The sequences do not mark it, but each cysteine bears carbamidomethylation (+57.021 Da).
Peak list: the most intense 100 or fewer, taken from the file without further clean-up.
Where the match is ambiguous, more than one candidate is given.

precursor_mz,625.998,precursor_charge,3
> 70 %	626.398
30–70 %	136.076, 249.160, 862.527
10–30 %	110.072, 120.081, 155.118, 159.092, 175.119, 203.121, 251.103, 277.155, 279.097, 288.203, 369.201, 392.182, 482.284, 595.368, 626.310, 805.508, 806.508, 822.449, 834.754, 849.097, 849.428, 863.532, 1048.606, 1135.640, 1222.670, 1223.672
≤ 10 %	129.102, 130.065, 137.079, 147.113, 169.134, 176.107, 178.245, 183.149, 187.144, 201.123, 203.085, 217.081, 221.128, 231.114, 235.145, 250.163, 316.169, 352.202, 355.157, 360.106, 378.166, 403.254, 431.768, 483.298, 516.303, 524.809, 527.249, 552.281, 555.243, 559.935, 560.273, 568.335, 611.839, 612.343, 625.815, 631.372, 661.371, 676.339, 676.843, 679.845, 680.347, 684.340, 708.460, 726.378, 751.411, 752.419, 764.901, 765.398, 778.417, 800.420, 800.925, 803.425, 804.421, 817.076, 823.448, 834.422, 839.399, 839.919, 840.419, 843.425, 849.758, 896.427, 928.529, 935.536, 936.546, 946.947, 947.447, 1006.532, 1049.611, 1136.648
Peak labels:
110.07 → H immonium
136.08 → Y immonium
137.08 → Y immonium M+1
159.09 → W immonium
175.12 → y1
249.16 → a2
250.16 → a2 M+1
251.10 → internal DY-28
277.16 → b2
279.10 → internal DY
369.20 → y3
378.17 → internal DYV
392.18 → b3
403.25 → y7^2+
431.77 → y8^2+
482.28 → y4
524.81 → y9^2+
527.25 → a4
555.24 → b4
595.37 → y5
611.84 → y11^2+
612.34 → y11^2+ M+1
661.37 → y12^2+
708.46 → y6
800.42 → y14^2+
800.93 → y14^2+ M+1
805.51 → y7
806.51 → y7 M+1
862.53 → y8
863.53 → y8 M+1
1048.61 → y9
1049.61 → y9 M+1
1135.64 → y10
1136.65 → y10 M+1
1222.67 → y11
1223.67 → y11 M+1
ID: YIDYVSSWGPLILGHR
Estimated confidence: very high, 99%
Runners-up: -
Chemical formula: C89H130N22O23
Calculated mass: 1874.9679 Da
Matched intensity: 52%
Observed mass: 1874.972 Da
Residues whose order the peaks leave open: Y1-I2, G14-H15

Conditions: The sample comes from Moorella thermoacetica ATCC 39073. Sample details: strain: ATCC 39073. Proteolysis was carried out with trypsin. Run on Orbitrap Fusion Lumos, fragmented with HCD.